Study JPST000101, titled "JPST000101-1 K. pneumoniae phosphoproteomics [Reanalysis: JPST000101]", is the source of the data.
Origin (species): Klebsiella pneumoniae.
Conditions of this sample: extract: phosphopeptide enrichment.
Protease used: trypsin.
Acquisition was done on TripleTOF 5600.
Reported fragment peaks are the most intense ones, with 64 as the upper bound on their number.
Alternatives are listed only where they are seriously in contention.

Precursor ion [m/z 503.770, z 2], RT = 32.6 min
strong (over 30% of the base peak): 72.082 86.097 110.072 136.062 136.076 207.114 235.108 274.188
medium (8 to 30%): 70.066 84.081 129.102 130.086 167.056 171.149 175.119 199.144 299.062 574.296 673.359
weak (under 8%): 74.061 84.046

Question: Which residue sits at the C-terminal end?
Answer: The residue is arginine (R).

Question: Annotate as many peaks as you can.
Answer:
y1 +R: 175.119
y2 +V: 274.188
y5 +AND: 574.296
y6 +V: 673.359
b2 +YA: 235.108
a2: 207.114
int(VV-28): 171.149
int(VV): 199.144
V immonium: 72.082
Y immonium: 136.076

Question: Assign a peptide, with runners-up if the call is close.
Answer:
1. YAVVANDVR (confidence 0.99)